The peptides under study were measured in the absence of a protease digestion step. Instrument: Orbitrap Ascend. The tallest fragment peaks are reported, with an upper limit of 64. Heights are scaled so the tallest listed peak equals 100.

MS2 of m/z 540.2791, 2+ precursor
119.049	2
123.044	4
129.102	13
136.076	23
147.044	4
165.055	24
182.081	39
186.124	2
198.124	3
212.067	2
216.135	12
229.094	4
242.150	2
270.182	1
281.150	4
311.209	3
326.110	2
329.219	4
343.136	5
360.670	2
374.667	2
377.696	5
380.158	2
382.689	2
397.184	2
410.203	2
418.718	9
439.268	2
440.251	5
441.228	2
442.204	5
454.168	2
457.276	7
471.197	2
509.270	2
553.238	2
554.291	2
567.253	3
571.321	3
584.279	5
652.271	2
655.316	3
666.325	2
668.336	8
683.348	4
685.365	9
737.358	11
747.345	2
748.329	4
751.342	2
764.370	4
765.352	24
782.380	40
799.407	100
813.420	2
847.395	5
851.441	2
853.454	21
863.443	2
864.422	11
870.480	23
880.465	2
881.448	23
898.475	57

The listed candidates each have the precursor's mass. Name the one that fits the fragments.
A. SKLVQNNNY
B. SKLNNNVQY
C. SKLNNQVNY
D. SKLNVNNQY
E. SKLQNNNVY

E: SKLQNNNVY. b and y ions matched in the spectrum: 7 for A, 6 for B, 7 for C, 6 for D and 11 for E.

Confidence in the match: 99%
Assigned peaks:
- 136.076: Y immonium
- 182.081: y1
- 198.124: b2-H2O
- 216.135: b2
- 229.094: NN internal
- 242.150: LQ internal
- 281.150: y2
- 311.209: b3-H2O
- 329.219: b3
- 343.136: NNN internal
- 439.268: b4-H2O
- 440.251: b4-NH3
- 441.228: b8-NH3^2
- 442.204: NNNV internal
- 457.276: b4
- 471.197: QNNN internal
- 554.291: b5-NH3
- 571.321: b5
- 668.336: b6-NH3
- 685.365: b6
- 751.342: y6
- 782.380: b7-NH3
- 799.407: b7
- 847.395: y7-NH3
- 864.422: y7
- 870.480: a8
- 880.465: b8-H2O
- 881.448: b8-NH3
- 898.475: b8